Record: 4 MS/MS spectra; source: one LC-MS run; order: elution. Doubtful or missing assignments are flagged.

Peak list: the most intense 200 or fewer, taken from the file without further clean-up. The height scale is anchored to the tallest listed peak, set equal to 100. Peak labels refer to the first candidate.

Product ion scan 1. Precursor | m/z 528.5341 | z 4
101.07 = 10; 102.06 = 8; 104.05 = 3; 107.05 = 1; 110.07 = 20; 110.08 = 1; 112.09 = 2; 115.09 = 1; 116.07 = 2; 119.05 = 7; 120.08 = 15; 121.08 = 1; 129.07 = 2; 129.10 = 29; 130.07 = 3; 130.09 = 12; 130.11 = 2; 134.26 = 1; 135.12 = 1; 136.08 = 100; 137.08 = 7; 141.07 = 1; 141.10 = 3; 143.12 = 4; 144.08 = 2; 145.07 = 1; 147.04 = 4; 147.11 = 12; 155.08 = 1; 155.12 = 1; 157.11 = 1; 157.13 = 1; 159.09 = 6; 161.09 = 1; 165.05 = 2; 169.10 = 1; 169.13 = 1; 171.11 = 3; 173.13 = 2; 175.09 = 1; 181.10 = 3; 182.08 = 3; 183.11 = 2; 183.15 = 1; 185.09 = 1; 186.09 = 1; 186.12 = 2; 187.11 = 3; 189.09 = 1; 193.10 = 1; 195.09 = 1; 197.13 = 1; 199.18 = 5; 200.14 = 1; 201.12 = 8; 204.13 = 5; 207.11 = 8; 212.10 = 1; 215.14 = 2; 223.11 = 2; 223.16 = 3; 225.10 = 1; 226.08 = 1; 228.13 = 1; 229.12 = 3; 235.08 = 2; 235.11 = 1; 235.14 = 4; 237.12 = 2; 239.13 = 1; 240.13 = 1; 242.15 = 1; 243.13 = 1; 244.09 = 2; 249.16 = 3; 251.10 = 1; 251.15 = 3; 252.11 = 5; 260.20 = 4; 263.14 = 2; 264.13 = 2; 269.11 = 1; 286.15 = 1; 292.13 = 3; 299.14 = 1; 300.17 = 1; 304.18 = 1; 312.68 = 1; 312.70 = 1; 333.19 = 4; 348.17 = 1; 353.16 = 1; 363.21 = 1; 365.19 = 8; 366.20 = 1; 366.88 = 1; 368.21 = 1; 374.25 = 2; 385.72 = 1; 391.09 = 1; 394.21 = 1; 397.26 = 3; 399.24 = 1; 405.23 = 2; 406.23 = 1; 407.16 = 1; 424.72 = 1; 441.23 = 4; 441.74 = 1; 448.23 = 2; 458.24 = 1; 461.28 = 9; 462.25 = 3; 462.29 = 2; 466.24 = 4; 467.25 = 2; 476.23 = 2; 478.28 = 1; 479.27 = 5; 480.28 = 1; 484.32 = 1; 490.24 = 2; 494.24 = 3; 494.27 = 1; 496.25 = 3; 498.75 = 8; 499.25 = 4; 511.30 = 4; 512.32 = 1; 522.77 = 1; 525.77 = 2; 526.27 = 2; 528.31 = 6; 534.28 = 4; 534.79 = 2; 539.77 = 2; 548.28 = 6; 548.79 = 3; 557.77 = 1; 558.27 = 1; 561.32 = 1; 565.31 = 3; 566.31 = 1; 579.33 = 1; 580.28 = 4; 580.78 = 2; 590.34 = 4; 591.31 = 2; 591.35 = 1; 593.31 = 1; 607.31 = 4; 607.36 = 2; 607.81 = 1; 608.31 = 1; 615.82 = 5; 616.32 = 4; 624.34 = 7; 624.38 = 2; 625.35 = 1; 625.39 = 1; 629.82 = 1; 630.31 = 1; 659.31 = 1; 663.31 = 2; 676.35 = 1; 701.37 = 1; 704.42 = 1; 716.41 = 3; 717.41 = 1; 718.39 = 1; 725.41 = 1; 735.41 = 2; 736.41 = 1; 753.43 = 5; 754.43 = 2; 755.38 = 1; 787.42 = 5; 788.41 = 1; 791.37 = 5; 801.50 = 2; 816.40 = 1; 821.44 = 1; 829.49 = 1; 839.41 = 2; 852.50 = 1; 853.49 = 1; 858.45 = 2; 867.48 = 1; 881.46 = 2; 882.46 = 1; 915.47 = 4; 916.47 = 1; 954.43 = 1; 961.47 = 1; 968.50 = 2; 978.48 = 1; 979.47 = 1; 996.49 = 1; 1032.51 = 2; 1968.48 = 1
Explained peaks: 147.11: y1 | 260.20: y2 | 397.26: y3 | 511.30: y4 | 624.38: y5 | 312.70: y5²⁺ | 753.43: y6 | 852.50: y7 | 304.18: b2 | 405.23: b3 | 462.25: b4 | 590.34: b5 | 881.46: b7 | 441.23: b7²⁺ | 996.49: b8 | 498.75: b8²⁺ | 548.28: b9²⁺ | 629.82: b10²⁺ | 496.25: b12³⁺ | 129.10: y1-H2O | 130.09: y1-NH3 | 494.27: y4-NH3 | 607.36: y5-NH3 | 735.41: y6-H2O | 368.21: y6-H2O²⁺ | 968.50: y16-H2O²⁺ | 144.08: b2-NH3²⁺ | 978.48: b8-H2O | 490.24: b8-NH3²⁺ | 539.77: b9-NH3²⁺ | 186.12: GK internal | 200.14: LN-CO internal | 201.12: VE-CO internal | 215.14: EL-CO internal | 223.16: HI-CO internal | 228.13: LN internal | 229.12: VE internal | 235.14: VY-CO internal | 243.13: EL internal | 244.09: QD internal | 251.15: HI internal | 252.11: NH internal | 263.14: VY internal | 264.13: YQ-CO internal | 292.13: YQ internal | 365.19: LNH internal | 407.16: YQD internal | 478.28: LNHI internal | 494.24: ELNH internal | 101.07: imm. Q | 102.06: imm. E | 110.07: imm. H | 112.09: imm. R-NH3 | 120.08: imm. F | 136.08: imm. Y | 121.08: imm. F iso1 | 130.11: y1-H2O iso1 | 137.08: imm. Y iso1 | 366.20: LNH internal iso1 | 406.23: b3 iso1 | 441.74: b7²⁺ iso1 | 499.25: b8²⁺ iso1 | 548.79: b9²⁺ iso1 | 591.35: b5 iso1 | 625.39: y5 iso1 | 630.31: b10²⁺ iso1 | 736.41: y6-H2O iso1 | 754.43: y6 iso1 | 853.49: y7 iso1
Ranked matches: {"RFTGKYQDVYVELNHIK as its M+1 isotope": "99%"}
Explained intensity: 59%
Cleavages seen: 14 of 16
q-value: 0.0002
Residues the ladder does not order: R1-F2, Y6-Q7

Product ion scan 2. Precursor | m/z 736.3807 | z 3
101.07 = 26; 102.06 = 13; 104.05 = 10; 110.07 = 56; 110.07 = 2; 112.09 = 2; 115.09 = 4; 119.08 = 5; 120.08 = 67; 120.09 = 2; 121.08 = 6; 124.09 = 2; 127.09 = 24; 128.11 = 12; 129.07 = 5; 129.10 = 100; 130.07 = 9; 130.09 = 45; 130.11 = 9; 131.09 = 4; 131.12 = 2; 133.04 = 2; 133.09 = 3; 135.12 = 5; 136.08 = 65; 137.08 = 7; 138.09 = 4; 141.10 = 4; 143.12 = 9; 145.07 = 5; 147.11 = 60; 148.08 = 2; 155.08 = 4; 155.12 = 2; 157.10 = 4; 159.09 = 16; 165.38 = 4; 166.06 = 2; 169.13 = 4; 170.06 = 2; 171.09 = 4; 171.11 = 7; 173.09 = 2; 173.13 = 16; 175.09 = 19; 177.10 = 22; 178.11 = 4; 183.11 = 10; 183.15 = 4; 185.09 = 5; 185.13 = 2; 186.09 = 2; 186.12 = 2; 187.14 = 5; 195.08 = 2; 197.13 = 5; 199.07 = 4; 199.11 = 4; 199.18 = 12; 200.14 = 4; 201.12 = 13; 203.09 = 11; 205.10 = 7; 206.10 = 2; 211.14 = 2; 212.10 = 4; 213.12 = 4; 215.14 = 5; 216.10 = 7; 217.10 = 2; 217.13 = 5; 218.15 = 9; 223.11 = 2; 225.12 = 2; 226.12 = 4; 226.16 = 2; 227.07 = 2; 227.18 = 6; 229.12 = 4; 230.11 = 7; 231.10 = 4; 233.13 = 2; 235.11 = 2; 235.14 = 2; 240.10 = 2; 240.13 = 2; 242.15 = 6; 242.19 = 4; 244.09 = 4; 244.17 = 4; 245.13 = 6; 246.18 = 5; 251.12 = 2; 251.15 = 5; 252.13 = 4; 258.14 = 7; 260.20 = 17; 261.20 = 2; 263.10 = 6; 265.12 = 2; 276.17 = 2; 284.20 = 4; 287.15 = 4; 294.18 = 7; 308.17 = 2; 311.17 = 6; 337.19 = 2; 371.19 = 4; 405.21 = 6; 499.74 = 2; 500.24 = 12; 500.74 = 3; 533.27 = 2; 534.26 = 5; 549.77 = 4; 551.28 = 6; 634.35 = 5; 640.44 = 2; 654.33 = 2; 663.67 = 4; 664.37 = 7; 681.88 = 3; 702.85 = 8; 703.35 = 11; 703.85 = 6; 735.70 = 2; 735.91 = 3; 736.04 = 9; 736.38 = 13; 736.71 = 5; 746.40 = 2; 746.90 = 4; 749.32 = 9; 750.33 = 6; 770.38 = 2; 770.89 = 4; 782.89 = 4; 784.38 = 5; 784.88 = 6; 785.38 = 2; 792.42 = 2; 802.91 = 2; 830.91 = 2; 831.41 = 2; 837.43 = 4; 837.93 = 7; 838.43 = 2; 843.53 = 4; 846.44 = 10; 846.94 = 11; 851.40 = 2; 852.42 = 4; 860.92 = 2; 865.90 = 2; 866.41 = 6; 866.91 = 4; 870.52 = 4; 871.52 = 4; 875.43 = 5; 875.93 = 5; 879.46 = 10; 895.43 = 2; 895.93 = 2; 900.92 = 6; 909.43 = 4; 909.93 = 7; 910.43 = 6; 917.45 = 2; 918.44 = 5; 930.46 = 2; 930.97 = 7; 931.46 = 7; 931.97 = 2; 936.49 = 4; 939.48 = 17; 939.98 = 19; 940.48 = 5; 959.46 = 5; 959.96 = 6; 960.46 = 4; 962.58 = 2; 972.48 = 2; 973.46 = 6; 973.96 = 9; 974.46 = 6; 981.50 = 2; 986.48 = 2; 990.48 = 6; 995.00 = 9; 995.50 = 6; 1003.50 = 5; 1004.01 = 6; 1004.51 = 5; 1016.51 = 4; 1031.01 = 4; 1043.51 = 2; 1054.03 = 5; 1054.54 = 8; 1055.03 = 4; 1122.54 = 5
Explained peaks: 147.11: y1 | 218.15: y2 | 962.58: y8 | 681.88: y11²⁺ | 746.40: y12²⁺ | 846.44: y14²⁺ | 939.48: y15²⁺ | 1003.50: y16²⁺ | 1054.03: y17²⁺ | 201.12: b2 | 830.91: b13²⁺ | 995.00: b16²⁺ | 129.10: y1-H2O | 130.09: y1-NH3 | 200.14: y2-H2O | 837.43: y14-H2O²⁺ | 837.93: y14-NH3²⁺ | 930.46: y15-H2O²⁺ | 930.97: y15-NH3²⁺ | 183.11: b2-H2O | 311.17: b3-H2O | 986.48: b16-NH3²⁺ | 173.13: a2 | 736.04: precursor³⁺ | 101.07: imm. Q | 102.06: imm. E | 112.09: imm. R-NH3 | 120.08: imm. F | 159.09: imm. W | 121.08: imm. F iso1 | 130.11: y1-H2O iso1 | 131.09: y1-NH3 iso1 | 736.38: precursor³⁺ iso1 | 736.71: precursor³⁺ iso2 | 746.90: y12²⁺ iso1 | 831.41: b13²⁺ iso1 | 838.43: y14-NH3²⁺ iso1 | 846.94: y14²⁺ iso1 | 931.46: y15-NH3²⁺ iso1 | 931.97: y15-NH3²⁺ iso2 | 939.98: y15²⁺ iso1 | 940.48: y15²⁺ iso2 | 995.50: b16²⁺ iso1 | 1004.01: y16²⁺ iso1 | 1004.51: y16²⁺ iso2 | 1054.54: y17²⁺ iso1 | 1055.03: y17²⁺ iso2
Ranked matches: {"VTQWAEERDELFRQSLAK as its M+1 isotope": "90%"}
Explained intensity: 41%
Cleavages seen: 10 of 17
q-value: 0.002
Residues the ladder does not order: A5-E6, R8-E10, L11-R13, Q14-L16

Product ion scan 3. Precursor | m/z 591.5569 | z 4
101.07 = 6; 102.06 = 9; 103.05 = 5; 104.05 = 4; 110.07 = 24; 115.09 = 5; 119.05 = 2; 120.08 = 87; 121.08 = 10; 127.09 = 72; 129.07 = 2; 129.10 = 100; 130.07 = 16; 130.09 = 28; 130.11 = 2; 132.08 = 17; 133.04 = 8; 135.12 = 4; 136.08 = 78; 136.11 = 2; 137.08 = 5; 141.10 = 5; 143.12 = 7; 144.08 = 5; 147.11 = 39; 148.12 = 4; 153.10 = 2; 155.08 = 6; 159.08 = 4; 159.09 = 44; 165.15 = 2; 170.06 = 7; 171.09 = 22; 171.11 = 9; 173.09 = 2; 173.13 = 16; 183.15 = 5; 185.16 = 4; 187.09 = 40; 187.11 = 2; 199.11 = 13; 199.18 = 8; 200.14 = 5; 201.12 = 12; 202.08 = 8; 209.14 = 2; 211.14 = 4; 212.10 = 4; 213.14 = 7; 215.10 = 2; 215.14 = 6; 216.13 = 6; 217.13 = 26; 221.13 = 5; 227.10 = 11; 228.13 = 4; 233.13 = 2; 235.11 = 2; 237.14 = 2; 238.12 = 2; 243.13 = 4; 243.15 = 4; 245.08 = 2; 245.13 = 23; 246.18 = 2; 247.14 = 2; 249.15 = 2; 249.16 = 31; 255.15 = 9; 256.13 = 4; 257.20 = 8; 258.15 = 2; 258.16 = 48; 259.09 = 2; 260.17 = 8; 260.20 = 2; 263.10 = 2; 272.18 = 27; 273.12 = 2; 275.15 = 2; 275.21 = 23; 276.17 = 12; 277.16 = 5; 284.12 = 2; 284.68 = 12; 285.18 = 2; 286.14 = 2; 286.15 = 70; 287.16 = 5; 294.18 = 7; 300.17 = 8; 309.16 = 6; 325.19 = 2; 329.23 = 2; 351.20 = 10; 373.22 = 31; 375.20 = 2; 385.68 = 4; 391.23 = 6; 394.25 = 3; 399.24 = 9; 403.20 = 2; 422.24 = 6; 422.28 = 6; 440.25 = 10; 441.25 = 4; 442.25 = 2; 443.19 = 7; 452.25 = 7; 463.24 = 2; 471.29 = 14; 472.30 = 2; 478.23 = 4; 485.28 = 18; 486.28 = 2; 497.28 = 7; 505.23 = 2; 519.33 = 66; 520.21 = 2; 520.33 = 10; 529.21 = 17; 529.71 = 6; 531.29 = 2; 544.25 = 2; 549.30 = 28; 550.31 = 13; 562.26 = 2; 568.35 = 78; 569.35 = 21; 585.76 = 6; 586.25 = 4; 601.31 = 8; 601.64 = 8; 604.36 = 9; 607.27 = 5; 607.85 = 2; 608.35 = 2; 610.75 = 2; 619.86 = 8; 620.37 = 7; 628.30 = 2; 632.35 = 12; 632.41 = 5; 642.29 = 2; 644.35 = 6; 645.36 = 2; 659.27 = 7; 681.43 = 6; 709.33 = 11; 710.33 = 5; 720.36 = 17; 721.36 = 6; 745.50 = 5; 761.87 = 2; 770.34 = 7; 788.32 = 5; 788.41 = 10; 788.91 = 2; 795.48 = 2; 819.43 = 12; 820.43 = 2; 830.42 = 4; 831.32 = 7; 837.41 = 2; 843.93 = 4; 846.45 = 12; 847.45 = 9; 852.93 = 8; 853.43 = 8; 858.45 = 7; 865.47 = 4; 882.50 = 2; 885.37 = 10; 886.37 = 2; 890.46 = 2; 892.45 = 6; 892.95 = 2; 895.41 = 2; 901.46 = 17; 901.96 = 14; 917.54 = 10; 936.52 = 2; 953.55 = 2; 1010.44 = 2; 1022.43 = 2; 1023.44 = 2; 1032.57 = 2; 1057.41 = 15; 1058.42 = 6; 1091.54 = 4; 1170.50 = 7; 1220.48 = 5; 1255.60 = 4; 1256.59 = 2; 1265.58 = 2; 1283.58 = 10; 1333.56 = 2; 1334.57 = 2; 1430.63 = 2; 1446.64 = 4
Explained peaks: 147.11: y1 | 275.21: y2 | 422.28: y3 | 519.33: y4 | 260.17: y4²⁺ | 632.41: y5 | 745.50: y6 | 917.54: y8 | 1032.57: y9 | 852.93: y15²⁺ | 901.46: y16²⁺ | 601.31: y16³⁺ | 286.15: b2 | 399.24: b3 | 129.10: y1-H2O | 130.09: y1-NH3 | 257.20: y2-H2O | 843.93: y15-H2O²⁺ | 892.45: y16-H2O²⁺ | 258.16: a2 | 788.41: precursor³⁺ | 284.12: PEG internal | 286.14: GDL internal | 373.22: PFK internal | 463.24: WIY internal | 471.29: LLPF internal | 102.06: imm. E | 120.08: imm. F | 136.08: imm. Y | 159.09: imm. W | 121.08: imm. F iso1 | 130.11: y1-H2O iso1 | 137.08: imm. Y iso1 | 148.12: y1 iso1 | 287.16: b2 iso1 | 472.30: LLPF internal iso1 | 520.33: y4 iso1 | 601.64: y16³⁺ iso1 | 853.43: y15²⁺ iso1 | 892.95: y16-H2O²⁺ iso1 | 901.96: y16²⁺ iso1
Ranked matches: {"VWIYPEGTRNDN[+0.9840]GDLLPFKK": "70%", "VWIYPEGTRN[+0.9840]DNGDLLPFKK": "25%"}
The doubt is over which residue is modified.

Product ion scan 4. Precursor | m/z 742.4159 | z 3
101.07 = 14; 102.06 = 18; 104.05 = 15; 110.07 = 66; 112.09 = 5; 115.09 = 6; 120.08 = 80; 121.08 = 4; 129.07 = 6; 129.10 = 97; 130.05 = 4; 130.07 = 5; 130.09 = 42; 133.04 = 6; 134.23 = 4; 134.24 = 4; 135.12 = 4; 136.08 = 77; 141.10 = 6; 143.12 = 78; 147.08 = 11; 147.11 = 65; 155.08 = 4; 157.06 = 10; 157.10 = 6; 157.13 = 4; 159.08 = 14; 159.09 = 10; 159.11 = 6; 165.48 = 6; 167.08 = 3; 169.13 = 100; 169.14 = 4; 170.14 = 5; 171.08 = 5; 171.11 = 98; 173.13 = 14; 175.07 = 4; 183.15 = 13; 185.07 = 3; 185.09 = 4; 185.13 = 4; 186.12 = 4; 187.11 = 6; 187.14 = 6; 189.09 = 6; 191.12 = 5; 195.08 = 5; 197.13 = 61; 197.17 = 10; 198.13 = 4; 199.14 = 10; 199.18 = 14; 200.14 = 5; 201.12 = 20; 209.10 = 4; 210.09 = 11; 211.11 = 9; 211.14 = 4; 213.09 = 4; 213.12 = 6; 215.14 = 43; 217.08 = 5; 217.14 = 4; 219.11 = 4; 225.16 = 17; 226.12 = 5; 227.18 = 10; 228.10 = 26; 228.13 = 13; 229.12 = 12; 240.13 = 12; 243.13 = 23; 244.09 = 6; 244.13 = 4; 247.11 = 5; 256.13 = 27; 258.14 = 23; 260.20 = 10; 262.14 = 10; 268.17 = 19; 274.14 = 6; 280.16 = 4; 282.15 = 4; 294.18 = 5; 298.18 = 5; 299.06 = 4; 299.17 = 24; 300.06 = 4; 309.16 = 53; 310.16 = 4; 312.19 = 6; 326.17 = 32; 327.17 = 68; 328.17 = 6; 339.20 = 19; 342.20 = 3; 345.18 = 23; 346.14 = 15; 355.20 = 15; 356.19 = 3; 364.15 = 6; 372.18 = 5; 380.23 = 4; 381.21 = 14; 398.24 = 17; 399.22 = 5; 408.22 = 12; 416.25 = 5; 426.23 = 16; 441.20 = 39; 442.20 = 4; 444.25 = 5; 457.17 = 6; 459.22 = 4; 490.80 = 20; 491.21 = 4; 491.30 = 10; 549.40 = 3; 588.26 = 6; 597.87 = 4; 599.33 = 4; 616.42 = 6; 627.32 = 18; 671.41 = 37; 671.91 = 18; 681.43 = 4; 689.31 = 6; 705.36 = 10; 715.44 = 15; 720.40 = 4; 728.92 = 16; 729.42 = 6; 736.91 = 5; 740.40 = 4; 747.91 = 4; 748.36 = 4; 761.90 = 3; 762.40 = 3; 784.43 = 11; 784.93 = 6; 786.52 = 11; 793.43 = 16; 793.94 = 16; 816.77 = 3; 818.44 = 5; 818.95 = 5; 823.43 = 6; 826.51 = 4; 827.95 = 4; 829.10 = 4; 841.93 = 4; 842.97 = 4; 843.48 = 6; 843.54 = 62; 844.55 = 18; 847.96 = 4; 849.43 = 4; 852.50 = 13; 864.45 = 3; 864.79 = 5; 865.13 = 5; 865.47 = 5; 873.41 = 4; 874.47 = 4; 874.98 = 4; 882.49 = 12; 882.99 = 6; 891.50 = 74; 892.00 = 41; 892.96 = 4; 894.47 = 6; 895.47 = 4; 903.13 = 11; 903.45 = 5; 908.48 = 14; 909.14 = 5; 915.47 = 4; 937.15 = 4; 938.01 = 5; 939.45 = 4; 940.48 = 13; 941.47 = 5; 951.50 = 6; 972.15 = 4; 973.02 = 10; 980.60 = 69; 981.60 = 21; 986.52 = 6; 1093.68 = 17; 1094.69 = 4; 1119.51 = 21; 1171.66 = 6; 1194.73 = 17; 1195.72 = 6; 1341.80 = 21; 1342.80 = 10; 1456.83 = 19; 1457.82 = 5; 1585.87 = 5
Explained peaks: 147.11: y1 | 260.20: y2 | 187.14: y3²⁺ | 616.42: y5 | 786.52: y7 | 843.54: y8 | 980.60: y9 | 490.80: y9²⁺ | 1093.68: y10 | 1194.73: y11 | 597.87: y11²⁺ | 1341.80: y12 | 671.41: y12²⁺ | 1456.83: y13 | 728.92: y13²⁺ | 1585.87: y14 | 793.43: y14²⁺ | 842.97: y15²⁺ | 891.50: y16²⁺ | 171.11: b2 | 258.14: b3 | 345.18: b4 | 444.25: b5 | 129.10: y1-H2O | 130.09: y1-NH3 | 826.51: y8-NH3 | 720.40: y13-NH3²⁺ | 784.43: y14-H2O²⁺ | 882.49: y16-H2O²⁺ | 240.13: b3-H2O | 327.17: b4-H2O | 426.23: b5-H2O | 143.12: a2 | 416.25: a5 | 147.08: SS-CO internal | 157.06: SS-H2O internal | 159.08: AS internal | 159.11: SV-CO internal | 169.13: VP-CO internal | 173.13: LS-CO internal | 175.07: SS internal | 187.11: SV internal | 197.13: VP internal | 199.18: IL-CO internal | 201.12: LS internal | 211.11: VE-H2O internal | 215.14: TI internal | 227.18: IL internal | 228.13: GGL internal | 229.12: VE internal | 256.13: SSV-H2O internal | 274.14: SSV internal | 326.17: PVE internal | 346.14: N[+0.9840]FT-H2O internal | 364.15: N[+0.9840]FT internal | 441.20: PVEN[+0.9840] internal | 491.21: VEN[+0.9840]F internal | 588.26: PVEN[+0.9840]F internal | 689.31: PVEN[+0.9840]FT internal | 102.06: imm. E | 110.07: imm. H | 112.09: imm. R-NH3 | 120.08: imm. F | 121.08: imm. F iso1 | 170.14: VP-CO internal iso1 | 198.13: VP internal iso1 | 328.17: b4-H2O iso1 | 442.20: PVEN[+0.9840] internal iso1 | 491.30: y9²⁺ iso1 | 671.91: y12²⁺ iso1 | 729.42: y13²⁺ iso1 | 784.93: y14-H2O²⁺ iso1 | 793.94: y14²⁺ iso1 | 843.48: y15²⁺ iso1 | 844.55: y8 iso1 | 882.99: y16-H2O²⁺ iso1 | 892.00: y16²⁺ iso1 | 981.60: y9 iso1 | 1094.69: y10 iso1 | 1195.72: y11 iso1 | 1342.80: y12 iso1 | 1457.82: y13 iso1
Ranked matches: {"VASSVPVEN[+0.9840]FTIHGGLSRILK": "99%"}
Explained intensity: 66%
Cleavages seen: 17 of 20
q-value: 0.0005
Residues the ladder does not order: V1-A2, G15-L16, S17-R18

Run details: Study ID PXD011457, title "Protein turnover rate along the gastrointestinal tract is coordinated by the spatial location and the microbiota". The sample was sourced from Mus musculus. The sample: fraction: SAX fraction pH 3. The digesting enzyme was trypsin. Which fragmentation method? HCD.